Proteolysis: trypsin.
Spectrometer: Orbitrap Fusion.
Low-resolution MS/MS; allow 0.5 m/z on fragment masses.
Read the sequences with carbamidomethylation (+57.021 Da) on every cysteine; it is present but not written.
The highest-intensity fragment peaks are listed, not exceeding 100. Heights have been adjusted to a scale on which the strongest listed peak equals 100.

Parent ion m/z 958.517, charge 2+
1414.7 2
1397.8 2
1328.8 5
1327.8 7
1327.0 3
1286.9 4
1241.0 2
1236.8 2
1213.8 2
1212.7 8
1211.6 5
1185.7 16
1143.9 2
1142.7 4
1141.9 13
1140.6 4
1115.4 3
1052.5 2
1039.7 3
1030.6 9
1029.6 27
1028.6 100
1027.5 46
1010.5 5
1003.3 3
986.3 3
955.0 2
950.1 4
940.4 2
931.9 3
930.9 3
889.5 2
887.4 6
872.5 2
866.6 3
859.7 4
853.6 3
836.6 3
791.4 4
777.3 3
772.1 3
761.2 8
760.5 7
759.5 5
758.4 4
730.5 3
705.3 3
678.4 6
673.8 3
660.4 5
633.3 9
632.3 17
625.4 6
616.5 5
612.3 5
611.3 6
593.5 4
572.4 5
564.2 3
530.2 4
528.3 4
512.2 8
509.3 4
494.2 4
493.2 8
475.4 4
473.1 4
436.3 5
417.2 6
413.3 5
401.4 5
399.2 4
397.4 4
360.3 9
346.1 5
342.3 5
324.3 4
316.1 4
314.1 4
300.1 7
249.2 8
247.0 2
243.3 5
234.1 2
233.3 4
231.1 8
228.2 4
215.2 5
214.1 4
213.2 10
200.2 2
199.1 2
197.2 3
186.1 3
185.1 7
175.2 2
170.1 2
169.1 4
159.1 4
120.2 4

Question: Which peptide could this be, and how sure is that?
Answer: {"LVFTEDALPAVQPVNFR": "near certain"}

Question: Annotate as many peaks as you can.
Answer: immonium F (120.2), y(1) (175.2), a(2) (185.1), b(2) (213.2), b(3)-H2O (342.3), b(3) (360.3), y(3) (436.3), b(5)-H2O (572.4), y(5) (632.3), y(5) 13C (633.3), b(6) (705.3), b(7)-H2O (758.4), y(6) (760.5), y(7) (859.7), b(8) (889.5), y(9) (1027.5), b(10)-H2O (1039.7), y(10) (1140.6), y(11) (1211.6)

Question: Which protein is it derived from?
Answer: Helix-turn-helix motif (MSMEG_5136, A0R2J4), residues 27 to 43.

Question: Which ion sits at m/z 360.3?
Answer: Identity of m/z 360.3: b(3) - the first 3 residues (LVF), charge 1+.

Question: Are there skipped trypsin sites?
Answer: It has none.

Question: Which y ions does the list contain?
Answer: y1, y3, y5, y6, y7, y9, y10 and y11.